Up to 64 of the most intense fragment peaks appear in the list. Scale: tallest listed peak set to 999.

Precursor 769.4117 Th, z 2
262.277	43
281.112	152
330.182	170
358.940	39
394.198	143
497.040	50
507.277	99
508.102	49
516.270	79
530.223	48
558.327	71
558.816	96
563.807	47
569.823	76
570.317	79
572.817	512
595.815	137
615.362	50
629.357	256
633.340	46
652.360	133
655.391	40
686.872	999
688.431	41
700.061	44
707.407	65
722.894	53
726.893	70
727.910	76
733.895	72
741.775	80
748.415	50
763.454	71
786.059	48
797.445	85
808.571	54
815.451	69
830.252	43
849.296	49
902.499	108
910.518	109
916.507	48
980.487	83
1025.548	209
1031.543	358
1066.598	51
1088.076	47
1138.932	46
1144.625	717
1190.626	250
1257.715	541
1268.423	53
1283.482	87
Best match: FSLPIKESEIIDF
Posterior probability: 99%
Elemental formula: C73H112N14O22
Calculated mass: 1536.8076 Da
Precursor error: +0.8 ppm
Bond coverage: 9 of 12
Protein's organism: Homo sapiens
Neutral mass: 1536.809 Da
Peak annotations: 281.112 = y2 | 330.182 = b3-H2O | 394.198 = y3 | 507.277 = y4 | 516.270 = b9++ | 558.327 = b5 | 563.807 = b10-H2O++ | 572.817 = b10++ | 595.815 = y10++ | 629.357 = b11++ | 652.360 = y11++ | 686.872 = b12++ | 797.445 = b7-H2O | 815.451 = b7 | 902.499 = b8 | 980.487 = y8 | 1031.543 = b9 | 1144.625 = b10 | 1190.626 = y10 | 1257.715 = b11

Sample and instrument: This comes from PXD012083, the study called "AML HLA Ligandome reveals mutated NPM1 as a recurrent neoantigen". Derived from Homo sapiens. Prep note: protease digestion skipped. MS/MS fragmentation: CID.